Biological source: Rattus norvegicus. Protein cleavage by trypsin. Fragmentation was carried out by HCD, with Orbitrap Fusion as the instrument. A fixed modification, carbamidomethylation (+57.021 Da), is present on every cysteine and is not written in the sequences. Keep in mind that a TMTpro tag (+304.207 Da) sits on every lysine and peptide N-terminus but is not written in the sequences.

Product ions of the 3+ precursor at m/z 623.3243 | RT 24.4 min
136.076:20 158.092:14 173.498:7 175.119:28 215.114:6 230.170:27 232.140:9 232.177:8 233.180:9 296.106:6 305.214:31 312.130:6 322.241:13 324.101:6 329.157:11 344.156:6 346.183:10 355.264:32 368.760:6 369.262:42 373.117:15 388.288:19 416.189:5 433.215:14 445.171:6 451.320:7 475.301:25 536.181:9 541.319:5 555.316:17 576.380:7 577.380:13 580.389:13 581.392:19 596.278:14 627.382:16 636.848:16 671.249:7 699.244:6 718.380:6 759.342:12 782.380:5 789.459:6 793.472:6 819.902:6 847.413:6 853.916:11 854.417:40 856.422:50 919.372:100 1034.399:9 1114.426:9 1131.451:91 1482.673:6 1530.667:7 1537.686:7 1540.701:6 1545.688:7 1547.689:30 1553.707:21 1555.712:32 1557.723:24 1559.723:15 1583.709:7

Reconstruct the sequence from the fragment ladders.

For precursor m/z 623.3243 and charge 3+: neutral mass 1866.951 Da.

y-ion ladder, read starting at the C-terminus, from H2O plus a proton (19.018):
y1 175.119: +156.101 = R
y2 232.140: +57.021 = G
y3 346.183: +114.043 = N
y4 433.215: +87.032 = S
y5 596.278: +163.063 = Y
y6 759.342: +163.064 = Y
y7 919.372: +160.030 = C(+57.02)
y8 1034.399: +115.027 = D
y9 1131.451: +97.052 = P
Subtracting the last y ion from MH+: 736.51 = K(+304.21) with the terminal +304.21

Peptide matched to the spectrum: KPDCYYSNGR, computed mass 1866.954 Da.

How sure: 99%
Assignments: 136.08 (imm. Y); 158.09 (y1-NH3); 175.12 (y1); 215.11 (y2-NH3); 232.14 (y2); 296.11 (int(CY-CO)); 305.21 (cleaved tag); 324.10 (int(CY)); 329.16 (y3-NH3); 346.18 (y3); 369.26 (b1²⁺); 373.12 (int(PDC)); 416.19 (y4-NH3); 433.22 (y4); 475.30 (b3²⁺); 536.18 (int(PDCY)); 555.32 (b4²⁺); 596.28 (y5); 636.85 (b5²⁺); 699.24 (int(PDCYY)); 718.38 (b6²⁺); 759.34 (y6); 919.37 (y7); 1034.40 (y8); 1114.43 (y9-NH3); 1131.45 (y9)